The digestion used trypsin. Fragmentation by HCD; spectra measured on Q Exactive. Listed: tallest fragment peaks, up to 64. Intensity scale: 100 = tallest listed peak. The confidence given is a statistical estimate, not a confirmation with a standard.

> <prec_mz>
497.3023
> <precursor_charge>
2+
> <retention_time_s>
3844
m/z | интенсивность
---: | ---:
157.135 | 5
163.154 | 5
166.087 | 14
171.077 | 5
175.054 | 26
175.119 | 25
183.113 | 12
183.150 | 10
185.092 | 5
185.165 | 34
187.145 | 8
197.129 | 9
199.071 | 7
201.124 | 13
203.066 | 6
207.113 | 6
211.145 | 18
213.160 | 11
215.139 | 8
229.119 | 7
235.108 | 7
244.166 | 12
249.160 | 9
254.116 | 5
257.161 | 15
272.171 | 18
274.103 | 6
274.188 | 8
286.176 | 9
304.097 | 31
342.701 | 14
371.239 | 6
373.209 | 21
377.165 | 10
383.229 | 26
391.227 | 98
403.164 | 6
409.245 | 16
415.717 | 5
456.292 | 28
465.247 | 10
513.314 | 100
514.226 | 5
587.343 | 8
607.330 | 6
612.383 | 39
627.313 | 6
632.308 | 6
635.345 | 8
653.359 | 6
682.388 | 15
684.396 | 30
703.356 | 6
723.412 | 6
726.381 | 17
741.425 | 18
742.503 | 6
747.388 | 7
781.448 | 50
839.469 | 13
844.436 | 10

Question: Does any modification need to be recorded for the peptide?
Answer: Modifications to report: none.

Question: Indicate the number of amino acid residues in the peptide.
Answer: A total of 9 residues.

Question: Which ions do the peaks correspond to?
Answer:
y3 +PEK 373.209
y5 +TI 587.343
y6 +P 684.396
y6 2+ 342.701
y7 +P 781.448
y7 2+ 391.227
b2 +VL 213.160
a2 185.165
internal-LPPT 409.245
internal-PPTIPE 635.345

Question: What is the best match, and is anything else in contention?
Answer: VLPPTIPEK (98%)

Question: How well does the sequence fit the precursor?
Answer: That is an error of -0.6 ppm, since the calculated m/z is 497.3026.